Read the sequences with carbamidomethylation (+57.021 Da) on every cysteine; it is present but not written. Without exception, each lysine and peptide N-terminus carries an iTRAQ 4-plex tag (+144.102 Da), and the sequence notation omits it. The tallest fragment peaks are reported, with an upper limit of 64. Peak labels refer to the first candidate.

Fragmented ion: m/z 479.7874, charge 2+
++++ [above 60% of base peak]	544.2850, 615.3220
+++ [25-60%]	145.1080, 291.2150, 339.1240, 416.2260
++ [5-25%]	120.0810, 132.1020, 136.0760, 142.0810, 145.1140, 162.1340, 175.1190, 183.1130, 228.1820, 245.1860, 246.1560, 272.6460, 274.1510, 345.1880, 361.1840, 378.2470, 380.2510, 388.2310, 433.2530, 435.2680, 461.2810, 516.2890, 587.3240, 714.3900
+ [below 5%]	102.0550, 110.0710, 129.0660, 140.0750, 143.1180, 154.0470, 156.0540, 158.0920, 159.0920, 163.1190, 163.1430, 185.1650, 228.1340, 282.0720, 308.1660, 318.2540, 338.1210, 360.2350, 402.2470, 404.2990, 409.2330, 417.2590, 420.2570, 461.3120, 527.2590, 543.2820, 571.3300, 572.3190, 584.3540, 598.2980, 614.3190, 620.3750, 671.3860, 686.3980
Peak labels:
y1+ +L	132.1020
y2+ +L	245.1860
b1+ +E	274.1510
b2+ +A	345.1880
b3+ +A	416.2260
b4+ +Q	544.2850
b5+ +A	615.3220
b6+ +V	714.3900
b4-NH3+	527.2590
b5-NH3+	598.2980
a1+	246.1560
a3+	388.2310
a4+	516.2890
a5+	587.3240
a6+	686.3980
imm. E	102.0550
cleaved tag	145.1080
Candidate: EAAQAVLL
Confidence in the match: almost certain, 99%
PTMs: only the fixed ones
Chemical formula: C40[13C]3H75N10[15N]O13
Theoretical neutral mass: 957.5617 Da
Precursor error: -1.5 ppm
Intensity explained: 50%
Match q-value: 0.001
Source protein: Serine palmitoyltransferase 1 (Sptlc1, O35704)
Protein positions: 466-473
Species: Mus musculus
Precursor neutral mass: 957.560 Da
Order not fixed by the main ion series: none

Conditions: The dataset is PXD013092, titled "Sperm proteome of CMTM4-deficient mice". The sample was prepared from Mus musculus. Recorded for this sample: material: sperm; itraq mix: Cmtm4 knockout and wild type. The proteins had been digested by trypsin. Spectrometer: Q Exactive.